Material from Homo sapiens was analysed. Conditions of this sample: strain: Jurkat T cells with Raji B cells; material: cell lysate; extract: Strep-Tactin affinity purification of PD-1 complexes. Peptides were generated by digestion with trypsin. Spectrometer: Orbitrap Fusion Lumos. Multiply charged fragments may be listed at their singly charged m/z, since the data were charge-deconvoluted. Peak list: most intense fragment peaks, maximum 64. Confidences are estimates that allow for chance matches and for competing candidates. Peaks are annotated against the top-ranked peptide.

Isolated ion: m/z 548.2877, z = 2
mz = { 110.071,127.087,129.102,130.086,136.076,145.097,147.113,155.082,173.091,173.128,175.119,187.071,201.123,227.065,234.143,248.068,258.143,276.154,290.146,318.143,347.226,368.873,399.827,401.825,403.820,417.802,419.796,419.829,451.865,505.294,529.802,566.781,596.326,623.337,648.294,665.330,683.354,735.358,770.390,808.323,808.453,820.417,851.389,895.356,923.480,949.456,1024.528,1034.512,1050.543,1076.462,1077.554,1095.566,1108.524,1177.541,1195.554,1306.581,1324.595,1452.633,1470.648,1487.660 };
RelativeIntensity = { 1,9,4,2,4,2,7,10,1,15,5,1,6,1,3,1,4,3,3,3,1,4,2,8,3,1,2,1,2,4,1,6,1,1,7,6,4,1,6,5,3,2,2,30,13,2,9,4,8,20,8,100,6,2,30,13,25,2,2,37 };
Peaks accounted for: 147.11 y1; 276.15 y2; 623.34 y5; 808.45 y6; 923.48 y7; 1024.53 y8; 173.09 b2; 820.42 b7; 949.46 b8; 129.10 y1-H2O; 130.09 y1-NH3; 258.14 y2-H2O; 155.08 b2-H2O; 145.10 a2; 1095.57 p
ID: ATDK[+57.0215]TFVEK
Probability correct: 40%